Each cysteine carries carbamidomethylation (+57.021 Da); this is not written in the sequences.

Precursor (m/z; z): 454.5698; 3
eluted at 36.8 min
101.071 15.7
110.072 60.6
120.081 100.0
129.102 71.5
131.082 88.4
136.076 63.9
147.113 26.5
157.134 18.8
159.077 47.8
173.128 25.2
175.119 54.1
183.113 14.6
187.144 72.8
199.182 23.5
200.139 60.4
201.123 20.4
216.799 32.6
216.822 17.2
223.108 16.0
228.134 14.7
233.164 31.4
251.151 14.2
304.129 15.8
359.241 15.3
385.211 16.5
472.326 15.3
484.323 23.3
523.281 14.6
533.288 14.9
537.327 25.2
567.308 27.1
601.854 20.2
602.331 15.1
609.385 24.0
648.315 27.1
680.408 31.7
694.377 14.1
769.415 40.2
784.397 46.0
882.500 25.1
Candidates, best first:
* SAASYLCHLAIR [99%]
Monoisotopic mass: 1360.6922 Da
Mass error: -3.4 ppm
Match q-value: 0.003
Observed mass: 1360.688 Da
Peptide ends: one end was not made by the enzyme
Order taken from the database: S1-A2, A3-S4, A10-I11
Peak annotations:
  175.119 y1+ +R
  359.241 y3+ +AI
  472.326 y4+ +L
  609.385 y5+ +H
  769.415 y6+ +C
  385.211 y6++
  882.500 y7+ +L
  523.281 y8++ +Y
  159.077 b2+ +SA
  131.082 a2+
  110.072 Imm-H
  136.076 Imm-Y

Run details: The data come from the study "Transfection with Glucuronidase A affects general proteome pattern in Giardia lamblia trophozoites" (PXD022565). Derived from Giardia duodenalis assemblage B. The sample: strain: WBC6; material: trophozoites; genotype: wild type (untransfected); medium: modified TYI-S-33. Protein cleavage by trypsin. Spectra were recorded on Q Exactive HF using HCD fragmentation.